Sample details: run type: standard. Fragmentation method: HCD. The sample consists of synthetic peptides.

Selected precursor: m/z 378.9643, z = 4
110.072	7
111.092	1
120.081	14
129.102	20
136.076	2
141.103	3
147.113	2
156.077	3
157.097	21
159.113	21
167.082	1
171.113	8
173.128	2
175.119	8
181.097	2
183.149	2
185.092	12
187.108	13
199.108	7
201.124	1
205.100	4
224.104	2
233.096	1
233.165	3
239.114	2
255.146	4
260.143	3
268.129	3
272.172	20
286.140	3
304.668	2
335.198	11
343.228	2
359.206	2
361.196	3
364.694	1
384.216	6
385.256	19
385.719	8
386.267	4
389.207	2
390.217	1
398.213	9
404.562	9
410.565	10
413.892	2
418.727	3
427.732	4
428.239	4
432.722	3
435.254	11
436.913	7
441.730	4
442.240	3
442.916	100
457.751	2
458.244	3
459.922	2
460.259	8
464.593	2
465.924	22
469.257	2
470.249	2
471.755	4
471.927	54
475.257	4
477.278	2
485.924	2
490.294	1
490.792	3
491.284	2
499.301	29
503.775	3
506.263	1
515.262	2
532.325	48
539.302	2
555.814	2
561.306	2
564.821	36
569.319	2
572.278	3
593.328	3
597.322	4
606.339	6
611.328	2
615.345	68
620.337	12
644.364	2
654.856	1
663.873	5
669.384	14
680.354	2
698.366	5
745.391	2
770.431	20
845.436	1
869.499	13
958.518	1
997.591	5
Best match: VSPTMKVTHFLPR [very high, 99%]
Formula: C69H113N19O17S | Calculated monoisotopic mass: 1511.8283 Da | Precursor mass error: -0.1 ppm | Explained intensity: 75% | Bonds covered: 12 of 12
Labelled peaks:
| m/z | ion |
|---|---|
| 175.119 | y1 |
| 272.172 | y2 |
| 385.256 | y3 |
| 532.325 | y4 |
| 669.384 | y5 |
| 335.198 | y5++ |
| 770.431 | y6 |
| 385.719 | y6++ |
| 869.499 | y7 |
| 435.254 | y7++ |
| 997.591 | y8 |
| 499.301 | y8++ |
| 564.821 | y9++ |
| 615.345 | y10++ |
| 410.565 | y10+++ |
| 663.873 | y11++ |
| 442.916 | y11+++ |
| 471.927 | y12+++ |
| 187.108 | b2 |
| 255.146 | y2-NH3 |
| 490.294 | y8-H2O++ |
| 490.792 | y8-NH3++ |
| 555.814 | y9-H2O++ |
| 606.339 | y10-H2O++ |
| 159.113 | a2 |
| 157.097 | SP-CO internal |
| 167.082 | SP-H2O internal |
| 171.113 | PT-CO internal |
| 173.128 | VT-CO internal |
| 181.097 | PT-H2O internal |
| 185.092 | SP internal |
| 199.108 | PT internal |
| 201.124 | VT internal |
| 205.100 | TM-CO internal |
| 233.096 | TM internal |
| 239.114 | TH internal |
| 260.143 | MK internal |
| 268.129 | SPT-H2O internal |
| 286.140 | SPT internal |
| 458.244 | PTMK internal |
| 460.259 | TMKV internal |
| 110.072 | immonium H |
| 120.081 | immonium F |